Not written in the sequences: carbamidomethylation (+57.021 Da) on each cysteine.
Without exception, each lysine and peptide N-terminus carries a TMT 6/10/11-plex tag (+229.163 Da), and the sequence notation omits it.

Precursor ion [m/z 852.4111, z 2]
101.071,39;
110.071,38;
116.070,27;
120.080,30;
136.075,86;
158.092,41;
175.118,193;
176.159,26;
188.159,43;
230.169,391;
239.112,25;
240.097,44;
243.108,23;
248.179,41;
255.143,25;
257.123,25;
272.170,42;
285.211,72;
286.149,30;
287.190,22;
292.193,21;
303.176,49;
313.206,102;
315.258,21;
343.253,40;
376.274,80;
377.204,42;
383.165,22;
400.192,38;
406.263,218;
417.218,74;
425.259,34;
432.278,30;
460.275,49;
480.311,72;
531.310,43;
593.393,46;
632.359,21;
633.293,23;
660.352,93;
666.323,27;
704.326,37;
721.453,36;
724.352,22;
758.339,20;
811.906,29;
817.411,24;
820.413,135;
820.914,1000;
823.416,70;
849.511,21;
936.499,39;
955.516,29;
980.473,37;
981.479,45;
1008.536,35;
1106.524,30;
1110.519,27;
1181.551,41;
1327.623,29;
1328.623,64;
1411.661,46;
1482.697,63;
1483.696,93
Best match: M(+15.99)FAEYLASENQR (confidence 99%)
Mods: oxidation on M1
Formula: C71[13C]4H115N18[15N]O24S
Share of listed intensity explained: 38%
Bond coverage: 8 of 11
From protein: Coatomer subunit epsilon (Cope, O89079)
Location: 86-97
Order not shown by the fragments: F2-E4, S8-E9
What each peak is: {"whole tag": 230.169, "y1": 175.118, "p-CH4SO 2+": 820.413, "b4-CH4SO": 660.352, "Imm-Y": 136.075, "y3": 417.218, "b5-CH4SO": 823.416, "b2-CH4SO": 460.275, "y2": 303.176, "y8 isotope": 981.479, "b3-CH4SO": 531.310, "b1": 377.204, "y1-NH3": 158.092, "b6-CH4SO": 936.499, "Imm-Q": 101.071, "y3-NH3": 400.192, "y6": 704.326, "y8": 980.473, "y2-NH3": 286.149, "Imm-F": 120.080, "y11": 1327.623, "y7": 817.411, "y5": 633.293, "b4": 724.352}

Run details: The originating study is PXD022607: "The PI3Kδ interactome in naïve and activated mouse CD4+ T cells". The analysed material came from Mus musculus. Recorded for this sample: material: CD4+ T cell blasts; extract: streptavidin affinity purification; mixed: p110δ-AviTag vs control pull-down, unstimulated vs TCR-stimulated. Digestion enzyme: trypsin. Fragmentation: HCD; instrument: Q Exactive Plus.